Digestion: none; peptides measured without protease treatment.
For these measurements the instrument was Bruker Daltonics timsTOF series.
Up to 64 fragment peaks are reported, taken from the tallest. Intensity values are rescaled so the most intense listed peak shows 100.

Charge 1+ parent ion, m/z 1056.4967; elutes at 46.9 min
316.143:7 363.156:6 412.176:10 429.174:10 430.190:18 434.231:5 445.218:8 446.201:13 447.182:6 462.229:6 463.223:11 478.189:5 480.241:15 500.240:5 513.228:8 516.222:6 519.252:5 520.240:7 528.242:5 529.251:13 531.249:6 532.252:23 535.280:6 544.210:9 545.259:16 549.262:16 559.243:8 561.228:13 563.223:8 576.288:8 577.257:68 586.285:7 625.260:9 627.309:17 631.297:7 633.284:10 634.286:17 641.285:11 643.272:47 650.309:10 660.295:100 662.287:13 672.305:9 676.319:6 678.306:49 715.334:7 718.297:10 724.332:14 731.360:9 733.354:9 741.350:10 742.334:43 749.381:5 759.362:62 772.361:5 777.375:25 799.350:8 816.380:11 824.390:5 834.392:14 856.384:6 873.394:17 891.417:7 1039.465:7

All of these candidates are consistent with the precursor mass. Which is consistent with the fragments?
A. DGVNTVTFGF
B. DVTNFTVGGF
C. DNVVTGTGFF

B fits best. Matched b and y ions by option: 3 for A, 9 for B and 4 for C.

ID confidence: firm, 99%
Fragment assignments: 430.190 [b4] | 462.229 [y5-H2O] | 480.241 [y5] | 549.262 [a5] | 559.243 [b5-H2O] | 577.257 [b5] | 627.309 [y6] | 650.309 [a6] | 660.295 [b6-H2O] | 678.306 [b6] | 741.350 [y7] | 749.381 [a7] | 759.362 [b7-H2O] | 777.375 [b7] | 816.380 [b8-H2O] | 824.390 [y8-H2O] | 834.392 [b8] | 891.417 [b9] | 1039.465 [parent-NH3]